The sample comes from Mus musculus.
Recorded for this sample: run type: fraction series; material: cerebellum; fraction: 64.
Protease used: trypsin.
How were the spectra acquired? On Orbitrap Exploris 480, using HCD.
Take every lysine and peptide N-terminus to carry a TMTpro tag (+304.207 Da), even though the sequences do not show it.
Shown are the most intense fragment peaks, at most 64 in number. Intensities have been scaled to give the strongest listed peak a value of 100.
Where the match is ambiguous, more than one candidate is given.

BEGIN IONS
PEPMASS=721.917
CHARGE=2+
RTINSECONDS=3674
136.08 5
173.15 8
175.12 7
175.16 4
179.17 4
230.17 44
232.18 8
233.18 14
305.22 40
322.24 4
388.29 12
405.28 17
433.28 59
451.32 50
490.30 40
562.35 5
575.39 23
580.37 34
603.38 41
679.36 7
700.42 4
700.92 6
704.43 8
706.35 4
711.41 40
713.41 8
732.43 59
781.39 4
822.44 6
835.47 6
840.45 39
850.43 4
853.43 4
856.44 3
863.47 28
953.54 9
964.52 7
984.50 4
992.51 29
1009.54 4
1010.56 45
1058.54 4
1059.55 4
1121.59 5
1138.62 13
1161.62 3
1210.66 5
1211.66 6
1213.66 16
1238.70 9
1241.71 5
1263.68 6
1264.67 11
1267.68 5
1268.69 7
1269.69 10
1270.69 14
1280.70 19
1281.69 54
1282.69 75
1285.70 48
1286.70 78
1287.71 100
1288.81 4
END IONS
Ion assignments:
- y1, 451.32
- y2, 580.37
- y3, 711.41
- y4, 840.45
- y5, 953.54
- y6, 1010.56
- b1, 433.28
- b2, 490.30
- b3, 603.38
- b4, 732.43
- b5, 863.47
- b6, 992.51
- y2-H2O, 562.35
- y4-H2O, 822.44
- a1, 405.28
- a3, 575.39
- a4, 704.43
- a5, 835.47
- a6, 964.52
- cleaved tag, 305.22
Proposed sequence: QGIEMEK
Assignment confidence: secure, 99%
Modifications: only the fixed ones; Elemental formula: C50[13C]14H109N11[15N]4O19S; Source protein: FERRY endosomal RAB5 effector complex subunit 3 (Ferry3, Q91YN0); Residues: 170-176; Organism: Mus musculus; Precursor neutral mass: 1441.819 Da; Residues the ladder does not order: none